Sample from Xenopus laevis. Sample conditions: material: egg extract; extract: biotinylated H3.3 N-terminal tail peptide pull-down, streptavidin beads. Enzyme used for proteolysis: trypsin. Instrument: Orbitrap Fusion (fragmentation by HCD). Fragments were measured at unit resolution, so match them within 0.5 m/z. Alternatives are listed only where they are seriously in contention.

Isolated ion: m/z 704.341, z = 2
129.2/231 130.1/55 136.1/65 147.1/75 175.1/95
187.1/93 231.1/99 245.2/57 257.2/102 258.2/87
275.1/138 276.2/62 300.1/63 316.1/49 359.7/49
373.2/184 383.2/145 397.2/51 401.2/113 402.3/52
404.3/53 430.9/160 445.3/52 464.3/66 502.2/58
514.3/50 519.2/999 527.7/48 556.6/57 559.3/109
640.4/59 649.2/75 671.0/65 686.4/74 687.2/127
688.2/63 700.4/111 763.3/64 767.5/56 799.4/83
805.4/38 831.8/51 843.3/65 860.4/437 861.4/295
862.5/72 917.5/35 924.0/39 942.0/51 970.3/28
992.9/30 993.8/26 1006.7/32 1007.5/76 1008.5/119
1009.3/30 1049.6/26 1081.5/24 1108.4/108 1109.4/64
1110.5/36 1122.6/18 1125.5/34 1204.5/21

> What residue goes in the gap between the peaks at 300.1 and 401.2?
The match is threonine (T): gap 101.1, residue mass 101.0.

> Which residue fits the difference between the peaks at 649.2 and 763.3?
The distance between the peaks is 114.1, which fits the residue mass of asparagine (N), 114.0.

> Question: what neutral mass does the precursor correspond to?
It is 1406.667 Da, since (m/z − 1.00728) × 2 gives that value.

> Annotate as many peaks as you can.
ion	m/z
y1+ +K	147.1
y4+ +TSE	464.3
y6+ +AN	649.2
y7+ +N	763.3
y8+ +P	860.4
y8++	430.9
y9+ +F	1007.5
y10+ +T	1108.4
b2+ +AD	187.1
b3+ +L	300.1
b4+ +T	401.2
y1-H2O+	129.2
y8-NH3+	843.3
y11-NH3+	1204.5
b4-H2O+	383.2
a4+	373.2
y8+ 13C	861.4
y10+ 13C	1109.4

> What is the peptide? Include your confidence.
ADLTFPNANTSEK (almost certain)

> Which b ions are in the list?
b2, b3 and b4.

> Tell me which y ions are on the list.
y1, y4, y6, y7, y8, y9 and y10.

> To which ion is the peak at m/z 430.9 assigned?
Identity of m/z 430.9: y8++ - the last 8 residues (PNANTSEK), charge 2+.